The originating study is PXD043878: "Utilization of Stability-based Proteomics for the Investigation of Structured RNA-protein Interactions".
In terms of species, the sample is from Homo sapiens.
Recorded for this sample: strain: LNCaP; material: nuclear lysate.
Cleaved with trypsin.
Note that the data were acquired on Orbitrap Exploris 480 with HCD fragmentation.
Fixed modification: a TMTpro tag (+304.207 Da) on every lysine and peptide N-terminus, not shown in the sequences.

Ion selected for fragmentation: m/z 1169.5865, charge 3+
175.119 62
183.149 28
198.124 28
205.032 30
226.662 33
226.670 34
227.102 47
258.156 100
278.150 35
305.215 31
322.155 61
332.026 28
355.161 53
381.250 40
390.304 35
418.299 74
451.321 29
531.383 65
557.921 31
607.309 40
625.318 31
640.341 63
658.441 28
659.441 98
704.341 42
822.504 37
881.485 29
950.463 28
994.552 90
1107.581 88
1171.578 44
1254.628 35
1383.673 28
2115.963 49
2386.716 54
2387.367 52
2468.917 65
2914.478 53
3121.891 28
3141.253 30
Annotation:
175.12: y1 +R
322.16: y2 +M(ox)
704.34: y6
1171.58: y10
418.30: b1 +L
531.38: b2 +L
659.44: b3 +Q
822.50: b4 +Y
994.55: b6 +GD
1254.63: b8 +ME
1383.67: b9 +E
258.16: y2-CH4SO
640.34: y6-CH4SO
881.49: y8-CH4SO
1107.58: b7-H2O
390.30: a1
227.10: int PE
355.16: int PEQ
381.25: int LPVA
625.32: int PPTLES
305.22: whole tag
Matches:
1) LLQYGDMEEGASPPTLESLPEQLPVADM(ox)R (high, 90%)
Formula: C146[13C]7H245N35[15N]2O52S2
Theoretical neutral mass: 3505.7281 Da
Backbone bonds with an ion: 11 of 28
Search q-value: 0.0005
Organism: Homo sapiens
Precursor neutral mass: 3505.738 Da